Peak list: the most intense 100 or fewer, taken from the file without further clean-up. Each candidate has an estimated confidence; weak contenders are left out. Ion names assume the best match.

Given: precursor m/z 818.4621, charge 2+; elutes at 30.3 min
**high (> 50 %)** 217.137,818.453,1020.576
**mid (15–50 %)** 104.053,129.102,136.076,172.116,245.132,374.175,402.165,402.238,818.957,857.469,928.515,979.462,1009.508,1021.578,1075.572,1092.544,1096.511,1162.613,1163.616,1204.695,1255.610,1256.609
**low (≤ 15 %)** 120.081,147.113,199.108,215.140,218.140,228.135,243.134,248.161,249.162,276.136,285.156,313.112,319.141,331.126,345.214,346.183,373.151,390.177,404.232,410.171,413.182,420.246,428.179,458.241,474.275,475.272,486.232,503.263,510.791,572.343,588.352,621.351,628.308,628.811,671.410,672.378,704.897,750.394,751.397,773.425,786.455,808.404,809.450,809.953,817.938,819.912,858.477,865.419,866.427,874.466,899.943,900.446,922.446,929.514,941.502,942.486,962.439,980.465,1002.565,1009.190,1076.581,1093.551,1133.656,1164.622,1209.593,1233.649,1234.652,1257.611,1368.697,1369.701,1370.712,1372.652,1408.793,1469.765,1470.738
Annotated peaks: 147.113 = y1, 248.161 = y2, 420.246 = y4, 1020.576 = y9, 510.791 = y9^2+, 1133.656 = y10, 1204.695 = y11, 1408.793 = y13, 704.897 = y13^2+, 228.135 = b2, 285.156 = b3, 503.263 = b5, 129.102 = y1-18, 402.238 = y4-18, 1002.565 = y9-18, 486.232 = b5-17, 809.450 = precursor-18^2+, 276.136 = int GFA, 319.141 = int NGF, 390.177 = int NGFA, 672.378 = int PEKFVA, 120.081 = imm(F), 809.953 = precursor-18^2+ 13C, 1021.578 = y9 13C
Candidate: LNGFAIPEKFVATTK 99%
Modifications: none | Chemical formula: C77H122N18O21 | Monoisotopic mass: 1634.9032 Da | Matched intensity: 25% | Bonds covered: 8 of 14
Probably co-isolated: MIEIVDARKEPSTPTMTIYLNDEFKGNR (4+), giving 245.132 = b2, 346.183 = y3, 374.175 = b3, 621.351 = y5, 750.394 = y6, 865.419 = y7, 979.462 = y8, 1092.544 = y9, 1255.610 = y10, 1368.697 = y11

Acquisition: Organisms in this study: Nitratidesulfovibrio vulgaris str. Hildenborough and Methanococcus maripaludis S2. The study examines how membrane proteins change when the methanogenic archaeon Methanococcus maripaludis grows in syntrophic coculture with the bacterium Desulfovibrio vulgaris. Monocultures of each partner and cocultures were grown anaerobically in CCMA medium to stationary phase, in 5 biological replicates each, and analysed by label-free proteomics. The sample: treatment: monoculture; material: whole cells; medium: CCMA medium, anaerobic, 37 °C; time: stationary phase. Proteins were proteolysed with trypsin. Fragment spectra were generated by HCD and measured on Orbitrap Exploris 480.